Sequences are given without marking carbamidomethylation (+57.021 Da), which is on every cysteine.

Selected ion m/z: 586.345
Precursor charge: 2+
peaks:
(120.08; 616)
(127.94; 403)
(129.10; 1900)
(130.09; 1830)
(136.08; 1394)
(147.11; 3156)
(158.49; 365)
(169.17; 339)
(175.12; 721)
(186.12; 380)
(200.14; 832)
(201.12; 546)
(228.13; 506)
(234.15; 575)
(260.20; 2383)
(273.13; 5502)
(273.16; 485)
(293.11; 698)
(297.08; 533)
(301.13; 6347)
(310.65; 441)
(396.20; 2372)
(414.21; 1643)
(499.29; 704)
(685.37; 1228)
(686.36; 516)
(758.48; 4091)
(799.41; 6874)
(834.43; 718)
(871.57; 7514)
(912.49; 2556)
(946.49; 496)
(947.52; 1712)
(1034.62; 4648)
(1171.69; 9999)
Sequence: HYITVANILK
Estimated confidence: 0.99
Runners-up: none in contention
Formula: C55H90N14O14
Monoisotopic mass: 1170.6761 Da
Cleavages seen: 7 of 9
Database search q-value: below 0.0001
Protein match: Beta-hexosaminidase (LOC113498601, A0A7E5W1I2)
Protein's organism: Trichoplusia ni
Neutral mass: 1170.675 Da
Stretches of unproven order: T4-A6
Ions assigned:
| m/z | ion |
|---|---|
| 129.10 | y1-H2O+ |
| 130.09 | y1-NH3+ |
| 136.08 | immonium Y |
| 147.11 | y1+ |
| 200.14 | internal NI-CO |
| 201.12 | internal TV |
| 228.13 | internal NI |
| 260.20 | y2+ |
| 273.13 | a2+ |
| 301.13 | b2+ |
| 396.20 | b3-H2O+ |
| 414.21 | b3+ |
| 685.37 | b6+ |
| 758.48 | y7+ |
| 799.41 | b7+ |
| 871.57 | y8+ |
| 912.49 | b8+ |
| 1034.62 | y9+ |
| 1171.69 | p+ |

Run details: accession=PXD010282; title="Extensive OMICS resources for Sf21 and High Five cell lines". Organisms in this study: Spodoptera frugiperda and Trichoplusia ni. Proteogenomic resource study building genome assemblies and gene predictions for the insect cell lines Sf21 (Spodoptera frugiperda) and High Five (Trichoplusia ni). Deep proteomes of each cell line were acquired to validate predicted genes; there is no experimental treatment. Sample details: strain: High Five; material: cells; extract: tryptic peptides, high pH reversed-phase prefractionated; method: MaxQuant Andromeda peak list, HCD FTMS. enzyme=trypsin. Processing: isotope clusters collapsed and converted to charge 1; other peaks left as measured.